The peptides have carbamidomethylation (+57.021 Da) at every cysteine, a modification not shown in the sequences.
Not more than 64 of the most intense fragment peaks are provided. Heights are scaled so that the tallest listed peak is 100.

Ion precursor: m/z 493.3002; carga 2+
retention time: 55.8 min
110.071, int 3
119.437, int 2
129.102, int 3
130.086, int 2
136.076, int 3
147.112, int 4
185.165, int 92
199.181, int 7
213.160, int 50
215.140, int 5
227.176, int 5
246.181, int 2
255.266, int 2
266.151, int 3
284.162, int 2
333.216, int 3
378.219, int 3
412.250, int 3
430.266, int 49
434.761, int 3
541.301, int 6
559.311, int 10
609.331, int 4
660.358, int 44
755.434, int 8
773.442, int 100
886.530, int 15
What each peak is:
129.102 y1-H2O
130.086 y1-NH3
147.112 y1
185.165 a2
199.181 LL-CO internal
213.160 b2
215.140 LT internal
227.176 LL internal
246.181 y2
266.151 PSV-H2O internal
284.162 PSV internal
333.216 y3
378.219 y7-H2O(2+)
412.250 y4-H2O
430.266 y4
434.761 y8-H2O(2+)
541.301 y5-H2O
559.311 y5
660.358 y6
755.434 y7-H2O
773.442 y7
886.530 y8
Top hit: VLLTEPSVK - 99%
PTMs: none
Calculated mass: 984.5855 Da
Precursor error: +0.3 ppm
Matched intensity: 97%
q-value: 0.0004

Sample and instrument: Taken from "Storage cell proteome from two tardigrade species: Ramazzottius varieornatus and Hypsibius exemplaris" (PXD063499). Organisms in this study: Ramazzottius varieornatus and Hypsibius exemplaris. Sample details: material: storage cells; treatment: starved 48 h. Cleaved with trypsin. For these measurements the instrument was Orbitrap Exploris 480 and fragmentation was done by HCD.